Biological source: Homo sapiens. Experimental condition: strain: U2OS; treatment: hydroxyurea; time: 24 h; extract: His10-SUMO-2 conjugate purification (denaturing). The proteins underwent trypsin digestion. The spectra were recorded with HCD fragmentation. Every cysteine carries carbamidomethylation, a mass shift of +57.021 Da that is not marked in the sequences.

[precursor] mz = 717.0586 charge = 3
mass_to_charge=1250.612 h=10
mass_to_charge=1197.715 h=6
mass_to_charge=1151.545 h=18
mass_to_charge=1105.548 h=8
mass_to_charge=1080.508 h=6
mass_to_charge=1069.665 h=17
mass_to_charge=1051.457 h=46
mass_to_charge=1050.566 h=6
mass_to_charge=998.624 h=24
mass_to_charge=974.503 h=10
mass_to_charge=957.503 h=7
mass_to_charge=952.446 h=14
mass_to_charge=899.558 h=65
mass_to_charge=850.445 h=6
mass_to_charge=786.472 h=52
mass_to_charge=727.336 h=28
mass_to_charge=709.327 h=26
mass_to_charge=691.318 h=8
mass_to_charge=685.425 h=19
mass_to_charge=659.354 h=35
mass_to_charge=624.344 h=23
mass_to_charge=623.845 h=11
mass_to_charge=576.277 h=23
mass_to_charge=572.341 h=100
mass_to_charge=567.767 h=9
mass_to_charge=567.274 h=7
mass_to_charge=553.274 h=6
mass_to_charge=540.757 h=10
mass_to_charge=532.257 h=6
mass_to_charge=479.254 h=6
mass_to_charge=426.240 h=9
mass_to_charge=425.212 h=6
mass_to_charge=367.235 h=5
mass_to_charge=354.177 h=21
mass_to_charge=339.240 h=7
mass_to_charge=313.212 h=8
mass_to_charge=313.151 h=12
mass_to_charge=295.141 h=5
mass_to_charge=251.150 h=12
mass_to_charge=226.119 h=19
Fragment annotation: 572.341 (y5) | 685.425 (y6 +I) | 786.472 (y7 +T) | 899.558 (y8 +L) | 998.624 (y9 +V) | 1069.665 (y10 +A) | 1197.715 (y11 +Q) | 251.150 (b2 +IH) | 425.212 (b4 +SS) | 553.274 (b5 +Q) | 727.336 (b7 +SS) | 952.446 (b9 +PQ) | 1080.508 (b10 +Q) | 540.757 (b10++) | 1151.545 (b11 +A) | 576.277 (b11++) | 1250.612 (b12 +V) | 709.327 (b7-H2O) | 567.274 (b11-H2O++) | 567.767 (b11-NH3++) | 226.119 (int PQ) | 295.141 (int SPQ-H2O) | 313.151 (int SPQ) | 354.177 (int PQQ)
Ranking: {"IHSSQSSPQQAVLTIPSQLK": "99%"}
Chemical formula: C93H157N27O31
Theoretical neutral mass: 2148.1539 Da
Mass error: +0.0 ppm
Matched intensity: 72%
Bond coverage: 11 of 19
Precursor neutral mass: 2148.154 Da
Order not fixed by the main ion series: I1-H2, P8-Q9, P16-K20